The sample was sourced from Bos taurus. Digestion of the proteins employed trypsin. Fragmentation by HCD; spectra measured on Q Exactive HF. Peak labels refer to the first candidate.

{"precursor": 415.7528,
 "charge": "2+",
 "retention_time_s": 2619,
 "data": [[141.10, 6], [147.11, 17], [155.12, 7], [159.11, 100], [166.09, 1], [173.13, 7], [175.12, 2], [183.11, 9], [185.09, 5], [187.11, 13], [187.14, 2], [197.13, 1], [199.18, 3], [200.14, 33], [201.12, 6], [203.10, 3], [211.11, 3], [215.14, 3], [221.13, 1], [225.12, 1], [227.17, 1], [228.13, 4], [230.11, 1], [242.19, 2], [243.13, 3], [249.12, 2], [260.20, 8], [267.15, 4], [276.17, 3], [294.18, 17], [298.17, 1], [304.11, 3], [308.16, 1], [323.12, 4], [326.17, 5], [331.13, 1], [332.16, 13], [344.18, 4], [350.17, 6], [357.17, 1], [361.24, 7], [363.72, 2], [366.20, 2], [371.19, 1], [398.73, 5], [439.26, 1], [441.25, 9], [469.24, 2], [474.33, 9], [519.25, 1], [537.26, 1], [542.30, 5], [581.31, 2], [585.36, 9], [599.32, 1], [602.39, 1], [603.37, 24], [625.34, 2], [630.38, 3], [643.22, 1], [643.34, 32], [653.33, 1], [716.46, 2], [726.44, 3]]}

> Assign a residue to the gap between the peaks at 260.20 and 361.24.
Observed 101.04, residue mass 101.05, matched to threonine (T).

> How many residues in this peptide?
The peptide has 7 residues.

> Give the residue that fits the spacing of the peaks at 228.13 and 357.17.
Delta = 129.04; match: glutamate (E) (residue mass 129.04).

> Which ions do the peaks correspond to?
147.11 y1 | 260.20 y2 | 361.24 y3 | 474.33 y4 | 603.37 y5 | 716.46 y6 | 228.13 b2 | 357.17 b3 | 242.19 y2-18 | 585.36 y5-18 | 211.11 b2-17 | 200.14 a2 | 326.17 internal ELT-18 | 344.18 internal ELT

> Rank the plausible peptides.
NIELTLK (0.99)

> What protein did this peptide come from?
NmrA-like family domain-containing protein 1 (NMRAL1, Q0VCN1), residues 271 to 277.

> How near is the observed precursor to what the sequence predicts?
We calculate m/z 415.7527, so the error is +0.2 ppm.

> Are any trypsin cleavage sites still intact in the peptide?
No missed sites.

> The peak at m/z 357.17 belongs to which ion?
m/z 357.17: b3, the first 3 residues (NIE), charge 1+.